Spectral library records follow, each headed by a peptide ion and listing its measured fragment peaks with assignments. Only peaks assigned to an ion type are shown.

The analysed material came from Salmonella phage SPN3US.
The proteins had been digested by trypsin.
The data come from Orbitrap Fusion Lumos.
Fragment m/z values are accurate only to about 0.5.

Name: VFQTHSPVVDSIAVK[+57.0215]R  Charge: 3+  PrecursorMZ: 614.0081
110.1(16) <imm(H)>
120.1(34) <imm(F)>
157.1(7) <y1-H2O>
175.1(32) <y1>
219.2(37) <a2>
247.1(13) <b2>
265.8(13) <y4(2+)>
322.4(10) <y5(2+)>
343.2(6) <y2-NH3>
360.3(14) <y2>
375.3(7) <b3>
399.4(9) <b7(2+)>
423.5(7) <y7(2+)>
459.3(31) <y3>
460.3(9) <y3+i>
473.2(12) <y8(2+)>
530.3(100) <y4>
531.3(31) <y4+i>
585.2(7) <a5>
596.2(12) <b5-NH3>
605.4(8) <y11-H2O(2+)>
643.4(20) <y5>
644.3(8) <y5+i>
683.3(8) <y12(2+) or b6-NH3>
700.3(23) <b6>
701.4(13) <b6+i>
730.4(30) <y6>
731.4(17) <y6+i>
788.6(11) <y14-H2O(2+)>
797.4(10) <b7 or y14(2+)>
845.4(37) <y7>
846.4(23) <y7+i>
896.4(29) <b8>
897.4(15) <b8+i>
944.5(12) <y8>
1140.5(11) <y10>
Probability: 90%

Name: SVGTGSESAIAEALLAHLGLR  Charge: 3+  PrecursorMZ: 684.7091
157.1(8) <y1-H2O>
159.1(100) <a2>
175.1(9) <y1>
187.1(32) <b2>
244.2(12) <b3>
288.2(7) <y2>
298.2(10) <y5(2+)>
345.2(15) <y3>
426.2(11) <y12(3+)>
458.3(12) <y4>
482.3(7) <y9(2+)>
582.4(13) <y11(2+)>
595.3(24) <y5>
649.4(7) <y6-NH3>
666.4(35) <y6>
667.3(12) <y6+i>
674.4(10) <y13(2+)>
718.0(17) <y14(2+)>
779.4(24) <y7>
782.5(8) <y15(2+)>
854.5(12) <y17(2+) or b18(2+)>
892.5(17) <y8>
924.6(7) <y19-H2O(2+)>
933.5(18) <y19(2+)>
963.5(19) <y9>
1092.6(18) <y10>
1163.5(32) <y11>
1164.4(9) <y11+i>
Probability: 99%